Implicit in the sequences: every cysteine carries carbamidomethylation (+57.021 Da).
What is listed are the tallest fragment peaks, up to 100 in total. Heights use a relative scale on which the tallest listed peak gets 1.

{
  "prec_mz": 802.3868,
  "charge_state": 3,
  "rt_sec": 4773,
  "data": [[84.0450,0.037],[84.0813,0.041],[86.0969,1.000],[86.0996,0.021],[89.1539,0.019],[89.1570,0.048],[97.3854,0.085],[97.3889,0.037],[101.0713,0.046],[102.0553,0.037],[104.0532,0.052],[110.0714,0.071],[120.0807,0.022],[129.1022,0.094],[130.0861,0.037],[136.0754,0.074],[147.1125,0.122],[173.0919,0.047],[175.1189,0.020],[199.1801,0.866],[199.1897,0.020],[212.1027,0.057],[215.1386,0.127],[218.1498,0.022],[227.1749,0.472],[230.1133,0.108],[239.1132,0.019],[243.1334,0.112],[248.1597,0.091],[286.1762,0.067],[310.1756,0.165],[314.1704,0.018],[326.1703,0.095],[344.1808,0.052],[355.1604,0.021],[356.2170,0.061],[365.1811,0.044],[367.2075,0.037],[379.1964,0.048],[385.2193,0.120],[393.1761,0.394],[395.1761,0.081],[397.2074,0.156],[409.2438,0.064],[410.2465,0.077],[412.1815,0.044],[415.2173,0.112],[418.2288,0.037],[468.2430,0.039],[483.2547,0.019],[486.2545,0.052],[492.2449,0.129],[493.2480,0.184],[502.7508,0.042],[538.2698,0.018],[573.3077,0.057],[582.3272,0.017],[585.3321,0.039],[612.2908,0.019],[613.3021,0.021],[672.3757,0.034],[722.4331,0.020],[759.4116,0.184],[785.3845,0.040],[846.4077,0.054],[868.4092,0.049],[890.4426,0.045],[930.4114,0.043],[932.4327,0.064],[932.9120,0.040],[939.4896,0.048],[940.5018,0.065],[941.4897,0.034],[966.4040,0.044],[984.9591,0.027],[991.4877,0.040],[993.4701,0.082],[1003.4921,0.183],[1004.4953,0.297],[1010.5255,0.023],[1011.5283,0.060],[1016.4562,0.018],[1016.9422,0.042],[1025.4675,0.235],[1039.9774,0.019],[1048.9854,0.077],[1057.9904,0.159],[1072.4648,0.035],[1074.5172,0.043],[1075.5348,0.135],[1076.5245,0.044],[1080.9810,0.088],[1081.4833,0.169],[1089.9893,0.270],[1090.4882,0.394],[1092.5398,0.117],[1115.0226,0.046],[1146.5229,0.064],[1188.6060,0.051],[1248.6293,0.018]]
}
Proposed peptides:
  LLEGEESRLESGMQNM(ox)SIHTK	80%
  LLEGEESRLESGM(ox)QNMSIHTK	10%
These differ only in where the modification sits.
Fragment annotation, assuming the first: y1 at 147.11, y2 at 248.16, y3 at 385.22, y5 at 585.33, y7 at 846.41, y16^2 at 932.43, y18^2 at 1025.47, y19^2 at 1089.99, y20^2 at 1146.52, b2 at 227.17, b3 at 356.22, y1-H2O at 129.10, y1-NH3 at 130.09, y3-H2O at 367.21, y18-CH4SO^2 at 993.47, y18-H2O^2 at 1016.46, y19-CH4SO^2 at 1057.99, y19-H2O^2 at 1080.98, y19-NH3^2 at 1081.48, b11-H2O^2 at 613.30, a2 at 199.18, LE-CO internal at 215.14, HT internal at 239.11, LE internal at 243.13, immonium E-H2O at 84.05, immonium K-NH3 at 84.08, immonium L/I at 86.10, immonium Q at 101.07, immonium E at 102.06, immonium M at 104.05, immonium H at 110.07, y19^2 isotope at 1090.49

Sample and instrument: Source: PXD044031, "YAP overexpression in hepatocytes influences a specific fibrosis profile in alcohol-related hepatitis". The sample derives from Homo sapiens. Conditions of this sample: material: liver tissue; extract: insoluble fraction (RIPA pellet re-extraction). Enzymatic digestion was performed using trypsin. MS instrument: Q Exactive Plus | fragmentation: HCD.